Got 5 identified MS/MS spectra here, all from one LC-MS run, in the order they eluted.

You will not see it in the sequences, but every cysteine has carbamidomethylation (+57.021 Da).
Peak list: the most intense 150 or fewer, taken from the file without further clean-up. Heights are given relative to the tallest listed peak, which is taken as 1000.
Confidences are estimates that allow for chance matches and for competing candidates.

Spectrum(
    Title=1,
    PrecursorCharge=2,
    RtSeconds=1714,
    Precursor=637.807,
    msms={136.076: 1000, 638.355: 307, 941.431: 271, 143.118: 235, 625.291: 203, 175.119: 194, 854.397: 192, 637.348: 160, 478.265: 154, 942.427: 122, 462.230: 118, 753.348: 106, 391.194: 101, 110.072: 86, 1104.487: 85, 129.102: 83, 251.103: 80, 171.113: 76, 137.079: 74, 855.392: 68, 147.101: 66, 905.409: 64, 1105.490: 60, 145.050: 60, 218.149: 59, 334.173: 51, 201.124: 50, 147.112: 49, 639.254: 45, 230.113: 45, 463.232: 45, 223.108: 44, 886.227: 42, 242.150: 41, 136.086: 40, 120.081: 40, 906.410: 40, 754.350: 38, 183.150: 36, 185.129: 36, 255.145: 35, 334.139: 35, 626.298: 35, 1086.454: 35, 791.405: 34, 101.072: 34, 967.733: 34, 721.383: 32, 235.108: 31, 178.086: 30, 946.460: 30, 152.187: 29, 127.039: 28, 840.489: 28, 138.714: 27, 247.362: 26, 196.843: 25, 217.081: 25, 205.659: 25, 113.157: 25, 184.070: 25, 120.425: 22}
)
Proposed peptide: GLYSTQYASER (secure)
Fragment ions: 136.076: immonium Y; 941.431: y8; 143.118: a2; 625.291: y5; 175.119: y1; 854.397: y7; 942.427: y8 iso1; 462.230: y4; 753.348: y6; 391.194: y3; 1104.487: y9; 251.103: internal-YS; 171.113: b2; 137.079: immonium Y iso1; 1105.490: y9 iso1; 334.173: b3; 230.113: internal-TQ; 463.232: y4 iso1; 223.108: internal-YS-CO; 754.350: y6 iso1; 626.298: y5 iso1; 101.072: immonium Q; 235.108: internal-YA; 217.081: internal-SE

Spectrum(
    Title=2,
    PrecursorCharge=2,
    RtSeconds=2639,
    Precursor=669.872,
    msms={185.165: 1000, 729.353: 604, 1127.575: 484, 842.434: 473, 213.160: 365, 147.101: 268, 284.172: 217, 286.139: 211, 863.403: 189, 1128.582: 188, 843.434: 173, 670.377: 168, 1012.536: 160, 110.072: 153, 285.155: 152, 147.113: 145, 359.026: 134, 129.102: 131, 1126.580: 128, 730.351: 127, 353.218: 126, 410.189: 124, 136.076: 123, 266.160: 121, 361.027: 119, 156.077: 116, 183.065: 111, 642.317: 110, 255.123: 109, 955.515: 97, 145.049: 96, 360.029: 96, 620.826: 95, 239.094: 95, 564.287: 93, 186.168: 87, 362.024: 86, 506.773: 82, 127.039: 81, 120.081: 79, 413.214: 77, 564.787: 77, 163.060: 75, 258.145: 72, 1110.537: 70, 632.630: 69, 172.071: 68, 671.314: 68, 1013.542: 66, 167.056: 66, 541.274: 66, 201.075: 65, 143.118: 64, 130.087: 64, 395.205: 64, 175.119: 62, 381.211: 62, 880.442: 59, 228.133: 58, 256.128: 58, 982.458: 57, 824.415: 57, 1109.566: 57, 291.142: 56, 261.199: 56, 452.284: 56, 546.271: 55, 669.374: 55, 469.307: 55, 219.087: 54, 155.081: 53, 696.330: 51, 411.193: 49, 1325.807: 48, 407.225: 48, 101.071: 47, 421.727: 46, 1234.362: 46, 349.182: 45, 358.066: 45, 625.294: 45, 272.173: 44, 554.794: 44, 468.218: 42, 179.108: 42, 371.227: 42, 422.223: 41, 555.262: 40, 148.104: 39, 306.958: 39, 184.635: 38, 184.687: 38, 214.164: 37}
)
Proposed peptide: VLNGLLSTQEHK (secure)
Fragment ions: 185.165: a2; 729.353: y6; 842.434: y7; 213.160: b2; 284.172: y2; 843.434: y7 iso1; 1012.536: y9; 110.072: immonium H; 285.155: internal-LNG; 147.113: y1; 129.102: y1-H2O; 1126.580: y10; 730.351: y6 iso1; 266.160: y2-H2O; 642.317: y5; 955.515: y8; 186.168: a2 iso1; 506.773: y9 2+; 413.214: y3; 172.071: internal-NG; 1013.542: y9 iso1; 541.274: y4; 130.087: y1-NH3; 395.205: y3-H2O; 228.133: internal-LN; 824.415: y7-H2O; 1109.566: y10-NH3; 101.071: immonium Q; 421.727: y7 2+; 625.294: y5-NH3; 554.794: y10-H2O 2+; 371.227: internal-GLLS; 214.164: b2 iso1

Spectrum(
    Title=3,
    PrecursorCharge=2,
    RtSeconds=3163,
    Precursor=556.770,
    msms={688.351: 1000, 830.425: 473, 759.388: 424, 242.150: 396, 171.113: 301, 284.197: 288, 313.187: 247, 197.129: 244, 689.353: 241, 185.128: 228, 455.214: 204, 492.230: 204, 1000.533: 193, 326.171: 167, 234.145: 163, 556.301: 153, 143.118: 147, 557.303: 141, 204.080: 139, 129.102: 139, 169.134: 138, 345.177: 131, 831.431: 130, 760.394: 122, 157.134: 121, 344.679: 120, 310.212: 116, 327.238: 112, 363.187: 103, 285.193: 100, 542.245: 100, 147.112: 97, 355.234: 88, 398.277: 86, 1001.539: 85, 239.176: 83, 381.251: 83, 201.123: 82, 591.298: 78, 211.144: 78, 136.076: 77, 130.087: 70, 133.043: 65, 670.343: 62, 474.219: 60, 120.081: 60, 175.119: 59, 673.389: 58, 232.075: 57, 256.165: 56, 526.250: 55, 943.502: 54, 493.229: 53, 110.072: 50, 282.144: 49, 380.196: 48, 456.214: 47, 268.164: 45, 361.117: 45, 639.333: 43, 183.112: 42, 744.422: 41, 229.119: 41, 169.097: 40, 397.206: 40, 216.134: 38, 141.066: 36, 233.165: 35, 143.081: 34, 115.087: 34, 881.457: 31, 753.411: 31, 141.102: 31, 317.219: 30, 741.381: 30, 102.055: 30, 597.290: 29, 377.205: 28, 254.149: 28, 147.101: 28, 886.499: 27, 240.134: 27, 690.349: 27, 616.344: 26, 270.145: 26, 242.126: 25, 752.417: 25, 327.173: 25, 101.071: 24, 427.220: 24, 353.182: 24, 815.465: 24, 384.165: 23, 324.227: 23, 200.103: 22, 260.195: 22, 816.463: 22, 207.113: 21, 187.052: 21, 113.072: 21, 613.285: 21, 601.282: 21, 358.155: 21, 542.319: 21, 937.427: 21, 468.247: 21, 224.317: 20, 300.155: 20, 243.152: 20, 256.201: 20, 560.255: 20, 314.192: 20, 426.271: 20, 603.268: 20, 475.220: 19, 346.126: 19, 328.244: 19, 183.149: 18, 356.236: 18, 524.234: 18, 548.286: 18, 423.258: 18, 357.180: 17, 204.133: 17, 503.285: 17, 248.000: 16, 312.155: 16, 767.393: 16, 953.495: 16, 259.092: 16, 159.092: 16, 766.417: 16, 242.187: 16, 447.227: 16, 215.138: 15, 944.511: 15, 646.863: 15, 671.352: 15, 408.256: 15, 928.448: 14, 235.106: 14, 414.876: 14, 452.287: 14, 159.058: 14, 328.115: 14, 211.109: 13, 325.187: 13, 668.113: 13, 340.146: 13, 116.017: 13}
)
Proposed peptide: CAEIDTYIK (probable)
Fragment ions: 204.080: a2; 129.102: y1-H2O; 147.112: y1; 136.076: immonium Y; 130.087: y1-NH3; 133.043: a1; 232.075: b2; 361.117: b3; 639.333: y5; 881.457: y7; 102.055: immonium E; 752.417: y6; 260.195: y2; 423.258: y3; 242.187: y2-H2O
Apparently also in the isolation window: LGLAAPVEESK [z=2] - 171.113: b2; 234.145: y2; 284.197: b3; 355.234: b4; 363.187: y3; 426.271: b5; 492.230: y4; 591.298: y5; 688.351: y6; 759.388: y7; 830.425: y8; 943.502: y9; 1000.533: y10

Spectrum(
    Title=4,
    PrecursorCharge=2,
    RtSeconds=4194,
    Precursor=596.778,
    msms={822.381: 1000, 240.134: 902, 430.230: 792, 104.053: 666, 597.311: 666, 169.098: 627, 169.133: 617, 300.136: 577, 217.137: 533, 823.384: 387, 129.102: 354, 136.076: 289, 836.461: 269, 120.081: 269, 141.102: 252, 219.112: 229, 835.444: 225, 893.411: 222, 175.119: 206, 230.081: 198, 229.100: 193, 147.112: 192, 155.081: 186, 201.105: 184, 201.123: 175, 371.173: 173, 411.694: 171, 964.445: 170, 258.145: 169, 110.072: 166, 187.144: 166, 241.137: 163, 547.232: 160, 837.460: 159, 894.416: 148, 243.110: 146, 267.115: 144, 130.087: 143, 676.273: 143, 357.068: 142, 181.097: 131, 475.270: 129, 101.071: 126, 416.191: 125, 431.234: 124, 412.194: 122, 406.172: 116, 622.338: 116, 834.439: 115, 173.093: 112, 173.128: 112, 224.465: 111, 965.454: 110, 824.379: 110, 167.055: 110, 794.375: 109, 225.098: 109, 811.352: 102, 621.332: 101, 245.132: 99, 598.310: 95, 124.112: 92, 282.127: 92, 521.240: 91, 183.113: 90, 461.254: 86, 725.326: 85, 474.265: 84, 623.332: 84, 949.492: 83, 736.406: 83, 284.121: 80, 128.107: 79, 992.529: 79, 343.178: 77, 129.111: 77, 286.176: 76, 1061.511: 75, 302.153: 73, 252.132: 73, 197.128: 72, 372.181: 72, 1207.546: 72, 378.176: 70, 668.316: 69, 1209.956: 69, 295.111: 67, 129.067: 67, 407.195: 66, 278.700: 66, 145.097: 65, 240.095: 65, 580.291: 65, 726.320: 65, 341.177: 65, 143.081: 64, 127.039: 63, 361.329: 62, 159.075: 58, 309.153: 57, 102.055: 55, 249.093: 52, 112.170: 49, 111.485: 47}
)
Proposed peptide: MPAAPGFNMEK (secure)
Fragment ions: 822.381: y7; 240.134: internal-PAA; 104.053: immonium M; 300.136: b3; 823.384: y7 iso1; 129.102: y1-H2O; 120.081: immonium F; 893.411: y8; 229.100: b2; 147.112: y1; 201.105: a2; 371.173: b4; 411.694: y7 2+; 964.445: y9; 258.145: y2-H2O; 241.137: internal-PAA iso1; 547.232: internal-PGFNM; 894.416: y8 iso1; 130.087: y1-NH3; 676.273: internal-PGFNME; 416.191: internal-PGFN; 412.194: y7 2+ iso1; 965.454: y9 iso1; 282.127: b3-H2O; 521.240: y4; 725.326: y6; 343.178: a4; 1061.511: y10; 668.316: y5; 407.195: y3; 102.055: immonium E

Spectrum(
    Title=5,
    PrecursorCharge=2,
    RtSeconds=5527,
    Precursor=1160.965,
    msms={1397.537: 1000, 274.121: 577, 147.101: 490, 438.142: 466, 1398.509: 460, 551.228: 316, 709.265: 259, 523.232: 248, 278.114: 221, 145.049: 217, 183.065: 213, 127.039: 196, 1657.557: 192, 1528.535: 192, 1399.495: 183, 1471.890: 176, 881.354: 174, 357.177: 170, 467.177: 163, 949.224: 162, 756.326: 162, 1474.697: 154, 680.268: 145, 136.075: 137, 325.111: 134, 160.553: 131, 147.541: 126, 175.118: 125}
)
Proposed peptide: ICYNIEMPGCSDATNQCCK (probable)
Fragment ions: 1397.537: y12; 274.121: b2; 438.142: internal-CYN; 551.228: b4; 709.265: y5; 523.232: a4; 1528.535: y13; 881.354: y7; 357.177: internal-NIE; 467.177: y3; 136.075: immonium Y

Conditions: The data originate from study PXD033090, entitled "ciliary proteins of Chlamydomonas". Sample origin: Chlamydomonas reinhardtii. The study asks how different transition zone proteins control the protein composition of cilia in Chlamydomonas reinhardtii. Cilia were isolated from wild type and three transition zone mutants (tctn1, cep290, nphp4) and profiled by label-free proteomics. Sample details: strain: 21gr (CC-1690, mt+); genotype: wild type; material: cilia. The protease used was trypsin. Fragment spectra were generated by HCD and measured on Q Exactive HF.